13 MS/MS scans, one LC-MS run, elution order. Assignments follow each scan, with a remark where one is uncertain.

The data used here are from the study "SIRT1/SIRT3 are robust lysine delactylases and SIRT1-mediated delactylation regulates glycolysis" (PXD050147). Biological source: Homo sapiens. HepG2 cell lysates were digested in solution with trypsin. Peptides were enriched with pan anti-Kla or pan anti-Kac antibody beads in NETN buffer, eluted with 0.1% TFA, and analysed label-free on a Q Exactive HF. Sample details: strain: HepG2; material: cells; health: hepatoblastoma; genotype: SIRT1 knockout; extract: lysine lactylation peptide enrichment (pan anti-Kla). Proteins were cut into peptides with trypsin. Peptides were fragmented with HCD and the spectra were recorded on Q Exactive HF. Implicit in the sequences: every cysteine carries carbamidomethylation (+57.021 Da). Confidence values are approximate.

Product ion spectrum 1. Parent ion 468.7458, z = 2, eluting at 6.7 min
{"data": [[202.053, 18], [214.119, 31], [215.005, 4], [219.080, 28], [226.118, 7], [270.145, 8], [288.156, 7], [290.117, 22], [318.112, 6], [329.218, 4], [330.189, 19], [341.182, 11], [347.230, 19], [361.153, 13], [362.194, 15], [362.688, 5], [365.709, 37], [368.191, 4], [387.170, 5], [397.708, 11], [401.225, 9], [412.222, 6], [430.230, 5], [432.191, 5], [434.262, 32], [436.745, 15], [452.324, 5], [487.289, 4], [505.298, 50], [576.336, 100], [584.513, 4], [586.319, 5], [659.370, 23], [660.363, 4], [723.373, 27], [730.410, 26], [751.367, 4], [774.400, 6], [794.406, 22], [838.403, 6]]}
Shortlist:
  AAAM[+15.9949]AASK[+72.0211]K (70%)
  AAAM[+15.9949]AASKK[+72.0211] (20%)
The doubt is over which residue is modified.
Fragment ions (best match): 347.230 (y2); 434.262 (y3); 505.298 (y4); 576.336 (y5); 723.373 (y6); 362.194 (y6++); 794.406 (y7); 397.708 (y7++); 214.119 (b3); 361.153 (b4); 432.191 (b5); 329.218 (y2-H2O); 487.289 (y4-H2O); 659.370 (y6-CH4SO); 330.189 (y6-CH4SO++); 730.410 (y7-CH4SO); 365.709 (y7-CH4SO++); 368.191 (b5-CH4SO); 436.745 (parent-CH4SO++); 219.080 (AM[+15.9949] internal); 270.145 (SK[+72.0211]-H2O internal); 288.156 (SK[+72.0211] internal); 290.117 (AAM[+15.9949] internal); 430.230 (AASK[+72.0211] internal)

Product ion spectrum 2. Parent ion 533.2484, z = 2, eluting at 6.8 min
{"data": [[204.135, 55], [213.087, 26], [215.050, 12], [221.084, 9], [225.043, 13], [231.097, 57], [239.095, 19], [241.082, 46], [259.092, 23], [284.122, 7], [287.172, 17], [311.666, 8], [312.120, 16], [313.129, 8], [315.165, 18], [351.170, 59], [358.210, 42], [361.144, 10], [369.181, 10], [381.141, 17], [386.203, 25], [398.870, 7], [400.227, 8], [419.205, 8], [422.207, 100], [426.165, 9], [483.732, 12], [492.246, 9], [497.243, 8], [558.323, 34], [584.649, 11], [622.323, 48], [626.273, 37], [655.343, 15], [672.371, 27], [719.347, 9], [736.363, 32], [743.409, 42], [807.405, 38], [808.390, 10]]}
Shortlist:
  EEANK[+72.0211]AM[+15.9949]GK (75%)
Fragment ions: 204.135 (y2); 351.170 (y3); 422.207 (y4); 622.323 (y5); 311.666 (y5++); 736.363 (y6); 807.405 (y7); 259.092 (b2); 287.172 (y3-CH4SO); 358.210 (y4-CH4SO); 558.323 (y5-CH4SO); 672.371 (y6-CH4SO); 719.347 (y6-NH3); 743.409 (y7-CH4SO); 241.082 (b2-H2O); 312.120 (b3-H2O); 426.165 (b4-H2O); 626.273 (b5-H2O); 231.097 (a2); 315.165 (NK[+72.0211] internal); 386.203 (ANK[+72.0211] internal)

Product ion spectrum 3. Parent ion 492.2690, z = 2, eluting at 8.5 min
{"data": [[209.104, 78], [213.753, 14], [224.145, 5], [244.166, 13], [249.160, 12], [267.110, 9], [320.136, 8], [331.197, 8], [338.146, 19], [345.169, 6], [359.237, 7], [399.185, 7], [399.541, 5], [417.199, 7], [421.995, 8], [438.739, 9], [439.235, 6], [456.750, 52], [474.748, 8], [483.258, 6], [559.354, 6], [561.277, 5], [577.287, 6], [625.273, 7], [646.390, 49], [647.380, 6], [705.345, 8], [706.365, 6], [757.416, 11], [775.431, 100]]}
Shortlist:
  AHESK[+72.0211]LAR (90%)
Fragment ions: 359.237 (y3); 559.354 (y4); 646.390 (y5); 775.431 (y6); 456.750 (y7++); 209.104 (b2); 338.146 (b3); 757.416 (y6-H2O); 320.136 (b3-H2O); 483.258 (parent-H2O++); 267.110 (HE internal); 399.185 (ESK[+72.0211]-H2O internal); 417.199 (ESK[+72.0211] internal)

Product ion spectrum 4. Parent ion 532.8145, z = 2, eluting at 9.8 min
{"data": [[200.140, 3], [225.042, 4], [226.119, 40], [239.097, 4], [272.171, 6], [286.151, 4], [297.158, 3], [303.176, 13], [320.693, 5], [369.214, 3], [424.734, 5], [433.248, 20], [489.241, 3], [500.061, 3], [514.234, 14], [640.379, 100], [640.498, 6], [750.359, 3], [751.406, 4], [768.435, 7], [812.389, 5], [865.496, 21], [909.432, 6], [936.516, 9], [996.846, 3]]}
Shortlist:
  KAPQPAK[+72.0211]PR (90%)
Fragment ions: 272.171 (y2); 640.379 (y5); 320.693 (y5++); 768.435 (y6); 865.496 (y7); 433.248 (y7++); 936.516 (y8); 200.140 (b2); 751.406 (y6-NH3); 424.734 (y7-NH3++); 226.119 (PQ internal); 297.158 (APQ internal); 369.214 (PAK[+72.0211] internal)

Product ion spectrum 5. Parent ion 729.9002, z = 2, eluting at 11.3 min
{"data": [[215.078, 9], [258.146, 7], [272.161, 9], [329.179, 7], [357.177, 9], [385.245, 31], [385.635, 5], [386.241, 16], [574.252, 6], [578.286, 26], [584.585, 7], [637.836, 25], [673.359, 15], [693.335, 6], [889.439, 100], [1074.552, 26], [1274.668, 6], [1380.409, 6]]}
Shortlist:
  IAK[+72.0211]GKPVDSQTSR (40%)
Fragment ions: 578.286 (y5); 889.439 (y8); 1074.552 (y10); 1274.668 (y11); 637.836 (y11++); 673.359 (y12++); 385.245 (b3); 258.146 (K[+72.0211]G internal); 272.161 (AK[+72.0211] internal); 329.179 (AK[+72.0211]G internal); 386.241 (K[+72.0211]GK internal)

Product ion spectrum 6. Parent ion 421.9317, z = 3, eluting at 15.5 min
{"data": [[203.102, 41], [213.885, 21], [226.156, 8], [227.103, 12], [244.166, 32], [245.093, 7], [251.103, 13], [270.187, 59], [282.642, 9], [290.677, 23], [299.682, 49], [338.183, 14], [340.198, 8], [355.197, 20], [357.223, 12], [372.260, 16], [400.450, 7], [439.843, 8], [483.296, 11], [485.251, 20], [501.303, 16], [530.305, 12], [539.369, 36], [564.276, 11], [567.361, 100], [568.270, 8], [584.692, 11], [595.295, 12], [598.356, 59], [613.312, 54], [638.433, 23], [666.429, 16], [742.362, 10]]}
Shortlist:
  K[+72.0211]RPLVPEKPK (90%)
Fragment ions: 244.166 (y2); 372.260 (y3); 501.303 (y4); 598.356 (y5); 299.682 (y5++); 357.223 (b2); 567.361 (b4); 666.429 (b5); 226.156 (y2-H2O); 483.296 (y4-H2O); 290.677 (y5-H2O++); 340.198 (b2-NH3); 539.369 (a4); 638.433 (a5); 227.103 (PE internal); 355.197 (PEK internal)

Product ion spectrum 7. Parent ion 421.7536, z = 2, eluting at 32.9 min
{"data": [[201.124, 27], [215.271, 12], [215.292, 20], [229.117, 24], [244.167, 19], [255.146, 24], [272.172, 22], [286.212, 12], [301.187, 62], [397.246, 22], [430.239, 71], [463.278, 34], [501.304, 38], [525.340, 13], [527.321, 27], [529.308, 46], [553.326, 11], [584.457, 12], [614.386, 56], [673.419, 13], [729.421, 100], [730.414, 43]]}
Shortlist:
  LDLK[+72.0211]GPK (35%)
  LDIK[+72.0211]GPK (35%)
  IDIK[+72.0211]GPK (20%)
Leucine and isoleucine cannot be told apart here.
Fragment ions (best match): 244.167 (y2); 301.187 (y3); 501.304 (y4); 614.386 (y5); 729.421 (y6); 229.117 (b2); 201.124 (a2)

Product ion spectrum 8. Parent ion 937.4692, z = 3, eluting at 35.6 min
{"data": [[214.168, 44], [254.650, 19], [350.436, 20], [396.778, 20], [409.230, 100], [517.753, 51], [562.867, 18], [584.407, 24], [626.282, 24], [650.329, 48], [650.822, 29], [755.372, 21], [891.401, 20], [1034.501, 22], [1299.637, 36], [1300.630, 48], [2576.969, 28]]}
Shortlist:
  TPAK[+72.0211]NLAPHHASPDPPAPPASASDPHR selected as M+2 (40%)
Fragment ions: 409.230 (y3); 1034.501 (y10); 517.753 (y10++); 1299.637 (y13); 650.329 (y13++); 755.372 (b14++); 1300.630 (y13 isotope)

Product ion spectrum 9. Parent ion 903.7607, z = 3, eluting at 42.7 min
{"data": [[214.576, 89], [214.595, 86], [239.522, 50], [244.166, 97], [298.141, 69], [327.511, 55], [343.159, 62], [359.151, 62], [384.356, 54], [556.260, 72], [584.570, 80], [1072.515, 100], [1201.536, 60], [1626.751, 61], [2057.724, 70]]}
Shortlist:
  AAEAAAAPAESAAPAAGEEPSK[+72.0211]EEGEPK selected as M+1 (40%)
Fragment ions: 244.166 (y2); 1072.515 (y9); 1626.751 (y15); 343.159 (b4); 298.141 (PAE internal)

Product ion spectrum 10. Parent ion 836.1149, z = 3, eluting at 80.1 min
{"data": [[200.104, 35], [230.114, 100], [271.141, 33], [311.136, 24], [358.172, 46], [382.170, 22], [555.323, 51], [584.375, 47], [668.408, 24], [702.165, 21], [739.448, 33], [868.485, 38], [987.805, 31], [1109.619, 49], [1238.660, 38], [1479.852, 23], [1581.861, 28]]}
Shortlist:
  TQQAAQANITLQEQIEAIHK[+72.0211]AK (35%)
Fragment ions: 555.323 (y4); 668.408 (y5); 739.448 (y6); 868.485 (y7); 1109.619 (y9); 1238.660 (y10); 230.114 (b2); 358.172 (b3); 200.104 (QA internal); 271.141 (QAA internal)

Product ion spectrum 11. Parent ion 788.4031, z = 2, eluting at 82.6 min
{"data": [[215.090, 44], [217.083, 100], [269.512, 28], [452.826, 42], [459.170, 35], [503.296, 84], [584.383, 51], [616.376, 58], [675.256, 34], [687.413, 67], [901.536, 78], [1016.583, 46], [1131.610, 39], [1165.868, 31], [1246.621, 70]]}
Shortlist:
  TDLDDDITALK[+72.0211]QR (75%)
Fragment ions: 503.296 (y3); 616.376 (y4); 687.413 (y5); 901.536 (y7); 1016.583 (y8); 1131.610 (y9); 1246.621 (y10); 217.083 (b2); 675.256 (b6)

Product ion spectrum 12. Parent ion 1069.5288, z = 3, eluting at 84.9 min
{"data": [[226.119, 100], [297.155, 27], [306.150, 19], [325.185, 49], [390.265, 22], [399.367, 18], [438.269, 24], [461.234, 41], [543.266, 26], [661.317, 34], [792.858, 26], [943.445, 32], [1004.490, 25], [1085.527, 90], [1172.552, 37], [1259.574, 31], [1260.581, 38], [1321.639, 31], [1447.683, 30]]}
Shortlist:
  AFTGEGQK[+72.0211]LGSTAPQVLSTSSPAQQAENEAK selected as M+2 (30%)
  AFTGEGQK[+72.0211]LGSTAPQ[+0.9840]VLSTSSPAQQAENEAK selected as M+1 (5%)
Deamidation and a 13C precursor both add about 1 Da.
Fragment ions (best match): 461.234 (y4); 661.317 (y6); 1085.527 (y10); 543.266 (y10++); 1172.552 (y11); 1259.574 (y12); 1447.683 (y14); 1004.490 (b9); 226.119 (PQ internal); 297.155 (APQ internal); 325.185 (PQV internal); 438.269 (PQVL internal); 1260.581 (y12 isotope)

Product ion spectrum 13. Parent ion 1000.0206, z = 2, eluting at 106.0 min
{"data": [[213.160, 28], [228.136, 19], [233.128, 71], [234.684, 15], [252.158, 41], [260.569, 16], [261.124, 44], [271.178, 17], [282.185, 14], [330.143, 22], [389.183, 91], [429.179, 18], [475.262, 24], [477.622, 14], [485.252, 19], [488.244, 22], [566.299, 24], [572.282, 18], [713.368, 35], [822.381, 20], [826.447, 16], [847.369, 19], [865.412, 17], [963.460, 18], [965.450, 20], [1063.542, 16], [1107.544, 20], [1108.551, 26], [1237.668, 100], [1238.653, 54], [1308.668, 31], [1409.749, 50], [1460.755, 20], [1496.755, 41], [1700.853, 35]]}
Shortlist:
  GAGLGFSTAPNK[+72.0211]IFYIDR (40%)
Fragment ions: 566.299 (y4); 713.368 (y5); 826.447 (y6); 1237.668 (y9); 1409.749 (y11); 1496.755 (y12); 1700.853 (y14); 485.252 (b6-H2O); 572.282 (b7-H2O); 228.136 (GLG internal)